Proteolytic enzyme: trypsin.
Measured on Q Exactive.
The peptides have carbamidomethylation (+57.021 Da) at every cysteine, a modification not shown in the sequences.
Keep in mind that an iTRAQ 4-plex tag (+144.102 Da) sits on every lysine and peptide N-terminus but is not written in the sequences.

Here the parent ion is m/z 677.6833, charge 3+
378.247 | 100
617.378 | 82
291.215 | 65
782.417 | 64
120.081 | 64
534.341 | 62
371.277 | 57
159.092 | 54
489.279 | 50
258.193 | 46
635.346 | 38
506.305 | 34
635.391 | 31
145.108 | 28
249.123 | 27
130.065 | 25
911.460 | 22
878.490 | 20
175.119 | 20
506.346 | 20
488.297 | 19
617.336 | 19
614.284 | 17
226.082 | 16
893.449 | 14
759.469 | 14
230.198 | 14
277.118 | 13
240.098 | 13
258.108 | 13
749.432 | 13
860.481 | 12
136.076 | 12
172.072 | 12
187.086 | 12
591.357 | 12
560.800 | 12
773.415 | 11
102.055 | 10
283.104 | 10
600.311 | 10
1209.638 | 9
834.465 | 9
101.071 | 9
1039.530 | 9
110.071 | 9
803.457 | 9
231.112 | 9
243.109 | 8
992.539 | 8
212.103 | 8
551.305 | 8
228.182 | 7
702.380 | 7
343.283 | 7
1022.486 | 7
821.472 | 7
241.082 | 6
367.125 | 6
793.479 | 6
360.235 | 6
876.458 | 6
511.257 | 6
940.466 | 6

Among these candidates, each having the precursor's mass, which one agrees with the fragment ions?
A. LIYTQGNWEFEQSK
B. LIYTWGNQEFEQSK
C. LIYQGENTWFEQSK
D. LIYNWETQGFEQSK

B. The number of matched b and y ions is 10 for A, 13 for B, 8 for C and 9 for D.

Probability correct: 0.99
Matched peaks: y1 291.215, y2 378.247, y3 506.305, y4 635.346, y5 782.417, y6 911.460, b1 258.193, b2 371.277, b3 534.341, b4 635.391, b5 821.472, b6 878.490, b7 992.539, y2-H2O 360.235, y3-H2O 488.297, y3-NH3 489.279, y4-H2O 617.336, y6-H2O 893.449, y7-NH3 1022.486, y7-H2O²⁺ 511.257, b4-H2O 617.378, b5-H2O 803.457, b6-H2O 860.481, a1 230.198, a2 343.283, a3 506.346, a5 793.479, internal GN 172.072, internal QE-H2O 240.098, internal NQ 243.109, internal EF-CO 249.123, internal QE 258.108, internal EF 277.118, imm Q 101.071, imm E 102.055, imm F 120.081, imm Y 136.076, imm W 159.092, intact tag 145.108